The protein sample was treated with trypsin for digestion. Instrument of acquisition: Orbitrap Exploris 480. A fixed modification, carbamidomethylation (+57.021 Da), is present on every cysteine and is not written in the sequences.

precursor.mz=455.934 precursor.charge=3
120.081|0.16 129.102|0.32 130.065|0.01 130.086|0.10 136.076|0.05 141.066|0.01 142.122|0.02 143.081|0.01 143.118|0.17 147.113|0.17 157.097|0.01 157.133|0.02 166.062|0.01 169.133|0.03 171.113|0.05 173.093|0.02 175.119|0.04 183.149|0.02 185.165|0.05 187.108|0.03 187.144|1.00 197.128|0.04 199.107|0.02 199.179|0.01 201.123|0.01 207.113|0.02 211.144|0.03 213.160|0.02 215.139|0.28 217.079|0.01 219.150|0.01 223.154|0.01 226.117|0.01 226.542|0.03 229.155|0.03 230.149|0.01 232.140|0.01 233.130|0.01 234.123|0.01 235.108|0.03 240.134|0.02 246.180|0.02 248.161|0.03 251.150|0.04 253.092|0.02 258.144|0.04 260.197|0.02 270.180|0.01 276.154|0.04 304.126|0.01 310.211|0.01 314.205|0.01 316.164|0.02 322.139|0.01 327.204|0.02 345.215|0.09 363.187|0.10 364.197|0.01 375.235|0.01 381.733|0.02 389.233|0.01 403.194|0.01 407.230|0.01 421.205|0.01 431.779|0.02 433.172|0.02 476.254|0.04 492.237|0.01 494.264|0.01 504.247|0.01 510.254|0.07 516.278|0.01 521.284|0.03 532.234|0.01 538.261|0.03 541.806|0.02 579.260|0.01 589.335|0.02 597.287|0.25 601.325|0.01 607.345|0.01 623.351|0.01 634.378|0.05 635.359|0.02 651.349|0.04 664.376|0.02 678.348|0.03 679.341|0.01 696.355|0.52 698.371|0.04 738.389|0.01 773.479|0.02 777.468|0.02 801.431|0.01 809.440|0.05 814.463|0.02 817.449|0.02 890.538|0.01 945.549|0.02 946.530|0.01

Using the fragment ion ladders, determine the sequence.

Precursor (3+) at m/z 455.934: neutral mass 1364.780 Da.

Series: y; read from: C-terminus; start: water plus a proton (19.018):
y1 147.113: +128.095 = K
y2 248.161: +101.048 = T
y3 345.215: +97.054 = P
y4 476.254: +131.039 = M
y5 589.335: +113.081 = L/I
y7 817.449: +228.114 = a gap (could be D + L/I, or E + V, in either order)
y8 945.549: +128.100 = K
Gap from the last y ion to MH+: 420.24 = an unread stretch

The b ions, taken from the N-terminus, build up from a proton (1.007):
b2 171.113: +170.106 = a gap (could be A + V, or G + L/I, in either order)
b 664.376: +493.263 = an unread stretch
b 777.468: +113.092 = L/I
b 890.538: +113.070 = L/I

Across the two ladders, b 171.113 to the complement of y 945.549: 250.13 = a gap (could be H + L/I, in either order)
Across the two ladders, b 664.376 to the complement of y 817.449: 115.03 = D

That gives {170.106}{250.13}KDLLMPTK; these steps do not settle the rest. Mass does not tell L from I, so L stands for either.

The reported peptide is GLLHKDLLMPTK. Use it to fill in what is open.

The gap of 170.106 is GL, calculated 170.106.
The gap of 250.13 is LH, calculated 250.143.
Calculated mass 1364.785 Da; observed 1364.780 Da.

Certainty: confident
Fragment assignments:
* 129.10 = y1-18
* 130.09 = y1-17
* 143.12 = a2
* 147.11 = y1
* 171.11 = b2
* 230.15 = y2-18
* 248.16 = y2
* 327.20 = y3-18
* 345.22 = y3
* 389.23 = b7(2+)
* 476.25 = y4
* 541.81 = y9(2+)
* 589.34 = y5
* 664.38 = b6
* 777.47 = b7
* 817.45 = y7
* 890.54 = b8
* 945.55 = y8
Another precursor seems to contribute: TLVSFSEK (2+, m/z 455.75): b2 215.14, y2 276.15, b3 314.21, y3 363.19, y4 510.25, y5 597.29, y6 696.36, y7 809.44